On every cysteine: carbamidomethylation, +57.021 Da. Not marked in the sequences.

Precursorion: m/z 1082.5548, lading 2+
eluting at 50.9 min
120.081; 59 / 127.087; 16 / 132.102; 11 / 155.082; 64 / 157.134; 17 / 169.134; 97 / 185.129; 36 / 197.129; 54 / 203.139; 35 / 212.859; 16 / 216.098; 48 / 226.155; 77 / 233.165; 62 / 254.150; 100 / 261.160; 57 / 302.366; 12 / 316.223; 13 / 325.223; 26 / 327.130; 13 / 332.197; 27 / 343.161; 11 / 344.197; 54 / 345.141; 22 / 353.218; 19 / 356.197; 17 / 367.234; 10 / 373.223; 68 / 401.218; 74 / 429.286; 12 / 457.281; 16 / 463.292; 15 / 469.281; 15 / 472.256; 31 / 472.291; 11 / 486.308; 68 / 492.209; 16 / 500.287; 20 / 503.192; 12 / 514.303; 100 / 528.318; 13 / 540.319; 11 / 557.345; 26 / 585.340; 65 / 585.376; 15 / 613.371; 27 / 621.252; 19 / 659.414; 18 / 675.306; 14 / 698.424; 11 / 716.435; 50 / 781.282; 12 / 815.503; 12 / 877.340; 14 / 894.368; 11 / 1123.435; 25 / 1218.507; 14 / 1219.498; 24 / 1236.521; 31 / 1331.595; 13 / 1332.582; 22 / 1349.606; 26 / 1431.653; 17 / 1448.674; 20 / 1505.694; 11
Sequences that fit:
* NTEFECLNDLLVGPVFIAL [99%]
Modified residues: only the fixed ones; Elemental formula: C99H154N22O30S; Matched intensity: 48%; Backbone bonds with an ion: 15 of 18; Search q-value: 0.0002; From protein: Large ribosomal subunit protein uL10 (rplJ, Q5ZYQ2); Organism: Legionella pneumophila; Specificity: one end was not made by the enzyme; Residues the ladder does not order: N1-T2, N8-D9, P14-V15
Fragment ions: 120.081 immonium F | 132.102 y1 | 185.129 y2-18 | 203.139 y2 | 216.098 b2 | 254.150 int VGP | 316.223 y3 | 327.130 b3-18 | 332.197 int FIA | 343.161 int LND | 344.197 int PVF | 345.141 b3 | 353.218 int VGPV | 367.234 int LVGP | 401.218 int GPVF | 457.281 int PVFI | 463.292 y4 | 492.209 b4 | 503.192 int CLND | 528.318 int PVFIA | 621.252 b5 | 659.414 y6 | 716.435 y7 | 781.282 b6 | 815.503 y8 | 877.340 b7-17 | 894.368 b7 | 1123.435 b9 | 1218.507 b10-18 | 1219.498 b10-17 | 1236.521 b10 | 1331.595 b11-18 | 1332.582 b11-17 | 1349.606 b11 | 1431.653 b12-17 | 1448.674 b12 | 1505.694 b13

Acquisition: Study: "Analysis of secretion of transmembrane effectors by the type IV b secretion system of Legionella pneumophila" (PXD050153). Origin (species): Legionella pneumophila. The protease used was trypsin. Fragment spectra were generated by HCD and measured on Q Exactive.